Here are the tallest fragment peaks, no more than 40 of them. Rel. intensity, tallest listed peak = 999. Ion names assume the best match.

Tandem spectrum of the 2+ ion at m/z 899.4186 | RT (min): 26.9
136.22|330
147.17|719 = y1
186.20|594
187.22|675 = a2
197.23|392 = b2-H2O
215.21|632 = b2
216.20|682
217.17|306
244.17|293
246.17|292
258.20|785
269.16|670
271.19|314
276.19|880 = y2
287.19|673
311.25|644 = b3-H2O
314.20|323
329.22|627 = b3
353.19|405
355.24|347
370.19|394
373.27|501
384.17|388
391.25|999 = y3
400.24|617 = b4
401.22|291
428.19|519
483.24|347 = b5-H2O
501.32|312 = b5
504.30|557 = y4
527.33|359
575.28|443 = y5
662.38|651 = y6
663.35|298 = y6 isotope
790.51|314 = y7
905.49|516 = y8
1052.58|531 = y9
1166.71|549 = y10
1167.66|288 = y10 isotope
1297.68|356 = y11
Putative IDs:
- LTNATMNFDQSAIDEK (secure, 99%)
Elemental formula: C75H120N20O29S | Calculated monoisotopic mass: 1796.8251 Da | Mass error: -1.4 ppm | Matched intensity: 57% | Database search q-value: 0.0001 | From protein: deoxyribose-phosphate aldolase (551986, A0A7M7R8V0) | Taxon: Apis mellifera | Residues the ladder does not order: L1-T2

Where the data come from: Taxon: Apis mellifera. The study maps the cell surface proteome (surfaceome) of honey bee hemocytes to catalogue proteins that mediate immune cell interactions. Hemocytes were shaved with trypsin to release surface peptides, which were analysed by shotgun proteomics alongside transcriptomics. Digestion was done with trypsin. For these measurements the instrument was Orbitrap Exploris 240 and fragmentation was done by HCD. Fragments were measured at unit resolution, so match them within 0.5 m/z.